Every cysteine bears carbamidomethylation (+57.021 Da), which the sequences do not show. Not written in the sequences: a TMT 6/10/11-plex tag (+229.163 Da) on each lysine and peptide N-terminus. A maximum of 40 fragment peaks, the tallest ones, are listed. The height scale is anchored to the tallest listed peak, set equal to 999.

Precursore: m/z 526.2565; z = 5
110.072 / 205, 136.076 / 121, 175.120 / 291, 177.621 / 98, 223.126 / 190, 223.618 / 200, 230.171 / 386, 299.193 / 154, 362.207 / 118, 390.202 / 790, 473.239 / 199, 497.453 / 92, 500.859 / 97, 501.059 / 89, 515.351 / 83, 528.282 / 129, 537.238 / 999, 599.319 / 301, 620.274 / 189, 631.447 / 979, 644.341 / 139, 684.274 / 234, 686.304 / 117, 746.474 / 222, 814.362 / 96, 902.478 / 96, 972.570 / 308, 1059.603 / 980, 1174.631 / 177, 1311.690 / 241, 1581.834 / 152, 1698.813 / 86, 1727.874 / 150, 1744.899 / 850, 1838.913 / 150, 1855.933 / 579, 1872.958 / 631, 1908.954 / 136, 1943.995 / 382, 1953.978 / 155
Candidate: CM(ox)M(ox)AQYNRHDSPEDVKR
Estimated probability: 99%
Molecular formula: C102[13C]8H177N31[15N]2O35S3
Calculated mass: 2626.2456 Da
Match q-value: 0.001
Protein match: Stress-induced-phosphoprotein 1 (STIP1, P31948)
Position in protein: 471-487
Residues the ladder does not order: N7-R8, P12-E13, V15-K16
Interpreted peaks: 110.072 -> Imm-H; 136.076 -> Imm-Y; 175.120 -> y1; 230.171 -> intact tag; 362.207 -> a1; 390.202 -> b1; 473.239 -> b2-64; 515.351 -> y2-17; 537.238 -> b2; 620.274 -> b3-64; 631.447 -> y3; 684.274 -> b3; 746.474 -> y4; 972.570 -> y6; 1059.603 -> y7; 1174.631 -> y8; 1311.690 -> y9; 1581.834 -> y11; 1727.874 -> y12-17; 1744.899 -> y12; 1855.933 -> y13-17; 1872.958 -> y13; 1943.995 -> y14

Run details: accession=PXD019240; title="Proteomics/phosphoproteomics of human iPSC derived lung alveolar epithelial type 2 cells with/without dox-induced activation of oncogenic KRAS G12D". The specimen is from Homo sapiens. Sample conditions: strain: iPSC line with NKX2-1 GFP and SFTPC tdTomato reporters; material: iPSC-derived alveolar epithelial type 2 cells; genotype: doxycycline-inducible KRAS G12D in AAVS1; extract: whole proteome; tmt mix: doxycycline vs vehicle. Proteolytic enzyme: trypsin. Acquisition instrument: Q Exactive HF-X. Fragments with a clear isotope pattern were recalculated as singly charged ions.